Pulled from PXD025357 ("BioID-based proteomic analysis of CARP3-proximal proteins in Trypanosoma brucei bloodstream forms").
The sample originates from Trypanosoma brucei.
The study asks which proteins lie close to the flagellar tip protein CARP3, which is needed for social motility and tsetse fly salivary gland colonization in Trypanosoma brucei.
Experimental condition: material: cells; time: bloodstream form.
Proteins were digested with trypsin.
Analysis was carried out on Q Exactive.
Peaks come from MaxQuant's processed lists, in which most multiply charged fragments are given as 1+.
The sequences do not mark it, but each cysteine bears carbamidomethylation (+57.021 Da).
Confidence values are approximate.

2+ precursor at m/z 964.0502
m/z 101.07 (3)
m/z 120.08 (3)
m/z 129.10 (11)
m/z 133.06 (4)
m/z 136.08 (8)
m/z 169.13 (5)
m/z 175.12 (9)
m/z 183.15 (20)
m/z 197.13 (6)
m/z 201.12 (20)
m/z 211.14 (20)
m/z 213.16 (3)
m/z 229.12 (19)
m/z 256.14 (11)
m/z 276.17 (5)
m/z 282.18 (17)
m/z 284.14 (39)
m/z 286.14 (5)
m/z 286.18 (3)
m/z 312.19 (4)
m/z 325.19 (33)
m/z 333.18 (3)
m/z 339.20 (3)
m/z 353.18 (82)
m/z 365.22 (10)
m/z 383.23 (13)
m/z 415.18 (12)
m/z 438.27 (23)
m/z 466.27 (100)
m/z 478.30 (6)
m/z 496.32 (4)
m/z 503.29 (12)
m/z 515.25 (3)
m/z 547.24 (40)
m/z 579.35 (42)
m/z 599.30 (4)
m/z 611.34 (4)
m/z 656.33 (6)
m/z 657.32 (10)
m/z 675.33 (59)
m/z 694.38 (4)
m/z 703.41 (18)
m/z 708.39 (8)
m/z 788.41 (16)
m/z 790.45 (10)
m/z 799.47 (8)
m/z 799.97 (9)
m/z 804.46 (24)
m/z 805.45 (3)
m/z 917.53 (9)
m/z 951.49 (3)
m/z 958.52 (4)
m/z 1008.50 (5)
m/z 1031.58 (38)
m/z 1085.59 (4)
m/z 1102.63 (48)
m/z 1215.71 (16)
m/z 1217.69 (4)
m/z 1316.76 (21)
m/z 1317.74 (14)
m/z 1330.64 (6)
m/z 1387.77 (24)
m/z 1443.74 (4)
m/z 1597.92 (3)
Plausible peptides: {"DITPLATLANLTSINLTR": "firm, 99%"}
Modifications: none
Molecular formula: C84H147N23O28
Explained intensity: 35%
Cleavages seen: 13 of 17
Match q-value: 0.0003
Species: Trypanosoma brucei
Order taken from the database: D1-I2, P4-L5, S13-I14, N15-L16
What each peak is: 175.12 y1, 201.12 a2, 229.12 b2, 276.17 y2, 282.18 PLA internal, 286.18 LAT internal, 312.19 ITP internal, 383.23 TPLA internal, 503.29 y4, 611.34 b6, 694.38 b7-H2O, 703.41 y6, 790.45 y15-H2O^2, 799.47 y15^2, 799.97 y15^2 13C, 804.46 y7, 917.53 y8, 1031.58 y9, 1085.59 y10-NH3, 1102.63 y10, 1215.71 y11, 1316.76 y12, 1387.77 y13, 1597.92 y15